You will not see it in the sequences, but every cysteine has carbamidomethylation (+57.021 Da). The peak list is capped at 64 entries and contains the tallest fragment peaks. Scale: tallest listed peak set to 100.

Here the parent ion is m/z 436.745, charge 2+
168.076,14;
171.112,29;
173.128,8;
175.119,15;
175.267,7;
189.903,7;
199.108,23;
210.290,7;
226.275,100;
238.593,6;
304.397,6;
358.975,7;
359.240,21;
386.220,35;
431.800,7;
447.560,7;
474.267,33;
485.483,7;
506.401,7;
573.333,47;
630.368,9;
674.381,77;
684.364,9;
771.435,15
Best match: TPTVDALR [99%]
Modifications: none
Chemical formula: C37H65N11O13
Calculated mass: 871.4763 Da
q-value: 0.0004
Observed mass: 871.475 Da
Order not fixed by the main ion series: A6-L7
Identified fragments: {"171.112": "a2", "175.119": "y1", "199.108": "b2", "359.240": "y3", "386.220": "y7 2+", "474.267": "y4", "573.333": "y5", "674.381": "y6", "771.435": "y7"}

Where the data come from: Species in the dataset: Synechocystis sp. PCC 6803 and Chlamydomonas reinhardtii. The digest was prepared with trypsin. How were the ions fragmented? By HCD.